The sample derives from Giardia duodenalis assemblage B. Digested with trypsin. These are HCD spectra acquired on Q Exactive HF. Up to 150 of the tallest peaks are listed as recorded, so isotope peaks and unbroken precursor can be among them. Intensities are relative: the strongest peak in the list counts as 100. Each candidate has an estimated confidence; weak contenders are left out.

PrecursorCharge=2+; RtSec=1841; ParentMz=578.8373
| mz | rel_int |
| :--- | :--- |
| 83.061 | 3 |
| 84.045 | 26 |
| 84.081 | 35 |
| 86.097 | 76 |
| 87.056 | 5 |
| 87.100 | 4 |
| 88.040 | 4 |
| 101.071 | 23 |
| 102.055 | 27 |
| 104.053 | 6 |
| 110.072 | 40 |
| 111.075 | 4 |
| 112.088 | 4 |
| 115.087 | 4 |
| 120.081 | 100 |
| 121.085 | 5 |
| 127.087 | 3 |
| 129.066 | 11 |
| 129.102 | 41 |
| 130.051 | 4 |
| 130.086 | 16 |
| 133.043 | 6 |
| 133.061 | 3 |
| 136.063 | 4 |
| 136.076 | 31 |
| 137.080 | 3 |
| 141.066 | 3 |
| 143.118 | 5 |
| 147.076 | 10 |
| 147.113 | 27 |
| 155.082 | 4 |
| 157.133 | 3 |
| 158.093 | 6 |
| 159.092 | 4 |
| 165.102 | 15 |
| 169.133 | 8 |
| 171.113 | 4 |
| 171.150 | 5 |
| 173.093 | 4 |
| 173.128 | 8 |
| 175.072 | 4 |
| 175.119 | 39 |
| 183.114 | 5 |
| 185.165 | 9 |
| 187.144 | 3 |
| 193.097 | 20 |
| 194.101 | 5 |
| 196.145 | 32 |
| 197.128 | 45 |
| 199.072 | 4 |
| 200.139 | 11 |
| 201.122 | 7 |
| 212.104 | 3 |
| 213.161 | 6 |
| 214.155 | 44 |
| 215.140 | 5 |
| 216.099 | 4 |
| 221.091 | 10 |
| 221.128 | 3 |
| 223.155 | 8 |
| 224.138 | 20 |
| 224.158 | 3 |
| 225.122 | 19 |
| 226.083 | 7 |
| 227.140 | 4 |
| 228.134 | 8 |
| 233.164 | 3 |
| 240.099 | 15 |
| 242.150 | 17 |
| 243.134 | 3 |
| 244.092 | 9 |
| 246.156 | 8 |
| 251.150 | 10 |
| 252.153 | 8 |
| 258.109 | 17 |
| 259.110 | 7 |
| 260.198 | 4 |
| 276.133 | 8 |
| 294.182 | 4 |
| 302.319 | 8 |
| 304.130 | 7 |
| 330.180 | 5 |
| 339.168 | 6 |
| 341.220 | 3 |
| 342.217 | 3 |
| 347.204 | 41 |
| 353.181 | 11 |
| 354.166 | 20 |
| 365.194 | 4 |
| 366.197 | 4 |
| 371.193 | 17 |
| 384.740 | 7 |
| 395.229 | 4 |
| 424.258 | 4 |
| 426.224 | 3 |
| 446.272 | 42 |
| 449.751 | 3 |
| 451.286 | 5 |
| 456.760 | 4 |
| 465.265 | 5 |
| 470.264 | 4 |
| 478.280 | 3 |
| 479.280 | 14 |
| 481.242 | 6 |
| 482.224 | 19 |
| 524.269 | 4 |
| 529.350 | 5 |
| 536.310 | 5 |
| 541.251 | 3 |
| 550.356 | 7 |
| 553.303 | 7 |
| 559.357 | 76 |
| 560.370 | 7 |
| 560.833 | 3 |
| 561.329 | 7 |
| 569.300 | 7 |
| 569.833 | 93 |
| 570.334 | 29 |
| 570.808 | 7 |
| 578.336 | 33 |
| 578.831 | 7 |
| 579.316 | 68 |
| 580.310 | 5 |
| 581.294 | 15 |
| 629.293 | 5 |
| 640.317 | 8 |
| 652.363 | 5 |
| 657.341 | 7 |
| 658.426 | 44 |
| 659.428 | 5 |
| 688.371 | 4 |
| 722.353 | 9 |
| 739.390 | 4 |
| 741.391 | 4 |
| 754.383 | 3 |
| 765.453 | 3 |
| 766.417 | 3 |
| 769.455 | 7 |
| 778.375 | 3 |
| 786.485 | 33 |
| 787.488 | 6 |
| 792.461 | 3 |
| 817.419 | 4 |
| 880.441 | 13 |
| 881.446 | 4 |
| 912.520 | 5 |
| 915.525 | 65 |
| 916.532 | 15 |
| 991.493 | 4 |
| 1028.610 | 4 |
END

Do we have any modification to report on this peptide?
No modifications to list.

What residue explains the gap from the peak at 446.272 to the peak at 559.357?
Spacing 113.085 -> leucine or isoleucine (L/I), residue mass 113.084.

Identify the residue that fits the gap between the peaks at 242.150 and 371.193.
Gap 129.043: glutamate (E), residue mass 129.043.

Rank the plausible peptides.
QLEQVLVTAR
Confidence: almost certain, 99%

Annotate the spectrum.
569.833 parent-H2O^2+
559.357 y5
86.097 immonium L/I
915.525 y8
214.155 a2
658.426 y6
446.272 y4
347.204 y3
175.119 y1
786.485 y7
570.334 parent-H2O^2+ 13C
102.055 immonium E
84.045 immonium E-H2O
101.071 a1
354.166 b3-NH3
224.138 b2-H2O
225.122 b2-NH3
482.224 b4-NH3
258.109 int(EQ)
371.193 b3
242.150 b2
240.099 int(EQ-H2O)
916.532 y8 13C
581.294 b5-NH3
353.181 b3-H2O
200.139 int(QV-CO)
185.165 int(VL-CO)
173.128 int(VT-CO)
228.134 int(QV)
246.156 y2
201.122 int(VT)
769.455 y7-NH3
259.110 int(EQ) 13C
384.740 y7-H2O^2+
787.488 y7 13C
213.161 int(VL)
158.093 y1-NH3
481.242 b4-H2O
330.180 y3-NH3
659.428 y6 13C
215.140 int(LE-CO)
183.114 int(VT-H2O)
87.100 immonium L/I 13C
112.088 immonium R-NH3
173.093 int(TA)
155.082 int(TA-H2O)
1028.610 y9
470.264 int(LEQV)
243.134 int(LE)
449.751 y8-NH3^2+
341.220 int(QVL)
792.461 b7-H2O

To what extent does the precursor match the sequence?
The calculated m/z equals 578.8379; accordingly, the error equals -1.0 ppm.

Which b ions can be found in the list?
b2 and b3.

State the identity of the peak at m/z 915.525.
m/z: 915.525 | Ion: y8 | Description: the last 8 residues (EQVLVTAR), charge 1+

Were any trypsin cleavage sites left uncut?
Missed cleavages: none.